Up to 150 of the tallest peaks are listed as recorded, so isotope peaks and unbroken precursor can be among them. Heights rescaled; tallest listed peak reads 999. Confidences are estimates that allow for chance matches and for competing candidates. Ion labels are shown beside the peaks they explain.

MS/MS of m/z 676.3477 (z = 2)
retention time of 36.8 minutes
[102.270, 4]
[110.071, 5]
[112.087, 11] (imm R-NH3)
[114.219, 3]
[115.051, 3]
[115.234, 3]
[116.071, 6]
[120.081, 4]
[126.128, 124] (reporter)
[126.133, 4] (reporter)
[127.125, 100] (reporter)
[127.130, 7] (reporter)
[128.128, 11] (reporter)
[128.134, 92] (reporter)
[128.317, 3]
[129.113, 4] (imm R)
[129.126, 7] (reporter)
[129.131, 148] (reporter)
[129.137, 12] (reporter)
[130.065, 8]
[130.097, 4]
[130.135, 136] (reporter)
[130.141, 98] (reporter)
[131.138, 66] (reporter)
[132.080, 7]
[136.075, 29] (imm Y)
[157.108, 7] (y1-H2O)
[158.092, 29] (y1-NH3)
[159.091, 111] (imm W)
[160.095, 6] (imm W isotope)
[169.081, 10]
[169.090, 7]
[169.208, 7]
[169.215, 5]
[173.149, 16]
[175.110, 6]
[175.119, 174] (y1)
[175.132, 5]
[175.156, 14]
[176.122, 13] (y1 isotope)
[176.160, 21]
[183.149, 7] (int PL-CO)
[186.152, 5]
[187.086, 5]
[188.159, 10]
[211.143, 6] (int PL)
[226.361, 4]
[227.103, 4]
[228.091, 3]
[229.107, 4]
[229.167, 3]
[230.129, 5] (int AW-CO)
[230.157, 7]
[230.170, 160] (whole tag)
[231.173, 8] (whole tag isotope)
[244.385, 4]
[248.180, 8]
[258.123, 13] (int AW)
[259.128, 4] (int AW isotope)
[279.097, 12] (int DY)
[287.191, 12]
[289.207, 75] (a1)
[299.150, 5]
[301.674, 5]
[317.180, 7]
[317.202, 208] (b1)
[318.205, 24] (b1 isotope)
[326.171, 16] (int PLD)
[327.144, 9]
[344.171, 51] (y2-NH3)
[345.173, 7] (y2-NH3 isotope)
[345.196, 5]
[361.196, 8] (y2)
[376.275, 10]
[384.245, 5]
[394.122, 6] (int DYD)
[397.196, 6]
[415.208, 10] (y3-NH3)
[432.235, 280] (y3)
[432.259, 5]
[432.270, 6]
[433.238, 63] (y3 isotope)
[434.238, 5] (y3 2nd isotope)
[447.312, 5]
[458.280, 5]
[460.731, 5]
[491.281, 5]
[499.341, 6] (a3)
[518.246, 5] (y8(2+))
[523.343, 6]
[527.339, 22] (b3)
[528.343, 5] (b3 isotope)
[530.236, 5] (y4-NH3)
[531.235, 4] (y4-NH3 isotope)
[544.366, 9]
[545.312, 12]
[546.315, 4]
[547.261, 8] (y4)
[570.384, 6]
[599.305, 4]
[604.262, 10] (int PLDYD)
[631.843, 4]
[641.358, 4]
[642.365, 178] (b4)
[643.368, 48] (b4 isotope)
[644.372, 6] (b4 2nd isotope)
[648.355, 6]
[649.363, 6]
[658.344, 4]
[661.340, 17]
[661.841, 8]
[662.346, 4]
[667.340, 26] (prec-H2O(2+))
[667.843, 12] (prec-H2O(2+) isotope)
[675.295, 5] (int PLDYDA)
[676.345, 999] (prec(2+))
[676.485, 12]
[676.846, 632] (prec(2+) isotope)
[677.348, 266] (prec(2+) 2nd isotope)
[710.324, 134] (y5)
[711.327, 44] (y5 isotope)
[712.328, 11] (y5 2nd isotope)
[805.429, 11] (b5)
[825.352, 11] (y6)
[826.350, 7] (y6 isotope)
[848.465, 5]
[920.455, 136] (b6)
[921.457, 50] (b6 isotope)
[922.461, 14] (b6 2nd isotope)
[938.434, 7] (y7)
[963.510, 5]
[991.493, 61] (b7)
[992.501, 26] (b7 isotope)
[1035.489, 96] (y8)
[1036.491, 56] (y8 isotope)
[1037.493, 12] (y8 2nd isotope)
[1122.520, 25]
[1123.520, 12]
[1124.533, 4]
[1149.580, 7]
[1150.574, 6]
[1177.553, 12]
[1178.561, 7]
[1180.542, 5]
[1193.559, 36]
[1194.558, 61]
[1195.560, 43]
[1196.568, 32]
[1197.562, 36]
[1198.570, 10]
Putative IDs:
* [+229.1629]-SPLDYDAWR 99%
PTMs: a TMT 6/10/11-plex tag on the N-terminus
Formula: C59[13C]4H91N14[15N]O18
Theoretical neutral mass: 1350.6771 Da
Cleavages seen: 8 of 8
Species: Oceanidesulfovibrio marinus
Observed mass: 1350.681 Da
Specificity: one end was not made by the enzyme
Order not fixed by the main ion series: none

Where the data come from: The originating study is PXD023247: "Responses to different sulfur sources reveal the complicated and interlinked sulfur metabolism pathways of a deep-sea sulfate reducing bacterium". Sample origin: Oceanidesulfovibrio marinus. Conditions of this sample: run type: fraction series; strain: CS1; material: cells. Digestion: trypsin. The instrument was Q Exactive Plus, and the fragmentation method was HCD.